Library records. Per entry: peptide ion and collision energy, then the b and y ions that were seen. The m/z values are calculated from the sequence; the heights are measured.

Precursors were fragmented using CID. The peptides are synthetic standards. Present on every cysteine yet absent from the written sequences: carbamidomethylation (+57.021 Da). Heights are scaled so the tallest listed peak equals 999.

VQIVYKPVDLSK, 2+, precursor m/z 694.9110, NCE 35
228.134, 390 (b2)
234.145, 70 (y2)
329.692, 20 (y6++)
341.218, 380 (b3)
347.229, 240 (y3)
440.287, 140 (b4)
462.256, 60 (y4)
475.271, 60 (y8++)
524.805, 70 (y9++)
561.324, 20 (y5)
581.348, 999 (y10++)
603.350, 140 (b5)
645.377, 210 (y11++)
658.377, 689 (y6)
731.445, 20 (b6)
786.472, 410 (y7)
927.566, 40 (b8)
949.535, 989 (y8)
1042.593, 320 (b9)
1048.604, 769 (y9)
1155.677, 90 (b10)
1161.688, 559 (y10)
1242.709, 70 (b11)

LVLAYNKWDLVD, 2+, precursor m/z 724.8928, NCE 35
213.160, 20 (b2)
233.113, 40 (y2)
326.244, 40 (b3)
346.197, 10 (y3)
397.281, 50 (b4)
461.224, 20 (y4)
552.298, 150 (b9++)
560.344, 80 (b5)
608.840, 659 (b10++)
618.817, 120 (y10++)
647.304, 30 (y5)
658.374, 999 (b11++)
668.351, 130 (y11++)
674.387, 40 (b6)
775.398, 30 (y6)
802.482, 40 (b7)
889.441, 90 (y7)
988.561, 60 (b8)
1052.505, 110 (y8)
1103.588, 120 (b9)
1123.542, 60 (y9)
1216.672, 330 (b10)
1236.626, 60 (y10)

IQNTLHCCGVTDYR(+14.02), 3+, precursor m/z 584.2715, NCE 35
189.135, 10 (y1)
242.150, 90 (b2)
352.198, 360 (y2)
356.193, 20 (b3)
434.211, 10 (b7++)
442.700, 10 (y7++)
457.241, 20 (b4)
467.225, 20 (y3)
514.226, 30 (b8++)
522.716, 60 (y8++)
542.737, 30 (b9++)
568.273, 140 (y4)
570.325, 50 (b5)
591.245, 30 (y9++)
592.271, 30 (b10++)
642.795, 20 (b11++)
647.787, 40 (y10++)
667.341, 20 (y5)
698.311, 90 (y11++)
700.308, 290 (b12++)
707.383, 20 (b6)
724.362, 40 (y6)
755.332, 999 (y12++)
819.362, 120 (y13++)
884.393, 10 (y7)
1044.424, 20 (y8)

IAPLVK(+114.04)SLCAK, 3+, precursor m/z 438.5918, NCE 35
185.128, 320 (b2)
282.181, 10 (b3)
368.739, 50 (b6++)
395.265, 30 (b4)
410.721, 300 (y6++)
460.255, 80 (y7++)
491.265, 40 (y4)
494.334, 110 (b5)
516.797, 30 (y8++)
565.324, 999 (y9++)
578.297, 140 (y5)
600.842, 180 (y10++)

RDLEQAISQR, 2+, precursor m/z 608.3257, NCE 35
175.119, 170 (y1)
272.135, 440 (b2)
303.178, 100 (y2)
321.664, 60 (b5++)
351.698, 30 (y6++)
357.182, 170 (b6++)
385.219, 170 (b3)
390.210, 190 (y3)
413.725, 100 (b7++)
416.220, 100 (y7++)
457.241, 140 (b8++)
472.762, 70 (y8++)
503.294, 280 (y4)
514.262, 879 (b4)
521.270, 130 (b9++)
530.275, 170 (y9++)
574.331, 290 (y5)
642.321, 310 (b5)
702.389, 999 (y6)
713.358, 739 (b6)
826.442, 909 (b7)
831.432, 280 (y7)
913.474, 320 (b8)
944.516, 929 (y8)
1041.532, 859 (b9)
1059.543, 519 (y9)

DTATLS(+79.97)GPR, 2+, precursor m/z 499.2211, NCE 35
175.119, 150 (y1)
217.082, 270 (b2)
248.599, 30 (y4++)
272.172, 140 (y2)
288.119, 220 (b3)
305.141, 30 (y5++)
329.193, 420 (y3)
355.665, 90 (y6++)
389.167, 519 (b4)
391.184, 380 (y7++)
441.708, 669 (y8++)
609.276, 689 (y5)
669.249, 80 (b6)
710.323, 999 (y6)
726.271, 30 (b7)
781.360, 739 (y7)
823.323, 60 (b8)

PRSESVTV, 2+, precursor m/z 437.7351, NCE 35
219.134, 559 (y2)
254.161, 30 (b2)
318.202, 10 (y3)
328.672, 50 (b6++)
379.196, 919 (b7++)
405.234, 30 (y4)
470.236, 80 (b4)
557.268, 60 (b5)
621.309, 10 (y6)
656.336, 999 (b6)
757.384, 390 (b7)

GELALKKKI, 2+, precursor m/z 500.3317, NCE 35
187.071, 60 (b2)
260.197, 110 (y2)
300.155, 120 (b3)
315.239, 10 (y5++)
350.758, 60 (y6++)
370.737, 30 (b7++)
371.193, 90 (b4)
388.292, 80 (y3)
407.300, 599 (y7++)
434.784, 999 (b8++)
471.821, 20 (y8++)
484.277, 90 (b5)
516.387, 100 (y4)
612.372, 30 (b6)
629.471, 160 (y5)
700.508, 180 (y6)
740.466, 150 (b7)
813.592, 50 (y7)
868.561, 20 (b8)